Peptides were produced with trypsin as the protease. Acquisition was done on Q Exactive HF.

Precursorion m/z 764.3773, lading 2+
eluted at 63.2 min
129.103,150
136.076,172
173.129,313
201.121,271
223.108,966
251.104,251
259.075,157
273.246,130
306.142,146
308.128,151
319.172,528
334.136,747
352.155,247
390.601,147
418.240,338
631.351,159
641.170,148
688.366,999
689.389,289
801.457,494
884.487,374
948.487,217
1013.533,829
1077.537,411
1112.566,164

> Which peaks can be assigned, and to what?
y3 +GSR	319.172
y4 +V	418.240
y6 +NV	631.351
y7 +G	688.366
y8 +L	801.457
y9 +M[+15.9949]	948.487
y10 +E	1077.537
b2 +SY	251.104
b3 +T	352.155
y10-CH4SO	1013.533
b3-H2O	334.136
a2	223.108
int(TV-CO)	173.129
int(TV)	201.121
Imm-Y	136.076

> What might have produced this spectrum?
{"SYTVEM[+15.9949]LGNVVGSR": "firm, 99%"}

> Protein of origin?
Aminopeptidase (pepC, A0A0H2ZR44, Streptococcus pneumoniae), residues 275 to 288.